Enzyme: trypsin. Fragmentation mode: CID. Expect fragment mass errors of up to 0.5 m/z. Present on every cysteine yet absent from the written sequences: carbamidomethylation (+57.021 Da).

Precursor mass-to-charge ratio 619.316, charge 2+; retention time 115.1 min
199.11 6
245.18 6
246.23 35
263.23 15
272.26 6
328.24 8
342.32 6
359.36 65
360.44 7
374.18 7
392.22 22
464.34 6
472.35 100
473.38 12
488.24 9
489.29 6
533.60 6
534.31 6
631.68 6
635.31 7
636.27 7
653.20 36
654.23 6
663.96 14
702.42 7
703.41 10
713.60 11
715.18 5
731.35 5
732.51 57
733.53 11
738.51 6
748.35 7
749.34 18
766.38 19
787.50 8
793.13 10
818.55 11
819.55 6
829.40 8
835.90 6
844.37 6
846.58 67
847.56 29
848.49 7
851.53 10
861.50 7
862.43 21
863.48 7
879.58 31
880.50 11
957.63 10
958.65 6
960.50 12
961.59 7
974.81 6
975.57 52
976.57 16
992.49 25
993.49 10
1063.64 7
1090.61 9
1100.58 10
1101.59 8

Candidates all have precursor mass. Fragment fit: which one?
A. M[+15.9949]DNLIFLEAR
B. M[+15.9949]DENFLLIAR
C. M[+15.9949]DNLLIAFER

Option B. Matched b and y ion counts: 11 for A, 15 for B and 9 for C.

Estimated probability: 0.99
Annotation: y4 = 472.35 | y7 = 846.58 | y3 = 359.36 | y6 = 732.51 | y8 = 975.57 | b5 = 653.20 | y2 = 246.23 | b7 = 879.58 | y7+i = 847.56 | b8 = 992.49 | b3 = 392.22 | b7-NH3 = 862.43 | b6 = 766.38 | b6-NH3 = 749.34 | y8+i = 976.57 | b2 = 263.23 | y4+i = 473.38 | b7+i = 880.50 | y6+i = 733.53 | y8-H2O = 957.63 | b8+i = 993.49 | y9 = 1090.61 | b4-H2O = 488.24 | y3+i = 360.44 | b3-H2O = 374.18 | b7-H2O = 861.50 | b6-H2O = 748.35 | b9 = 1063.64 | b7-NH3+i = 863.48 | b5-H2O = 635.31 | b5+i = 654.23 | b2-H2O = 245.18 | y3-NH3 = 342.32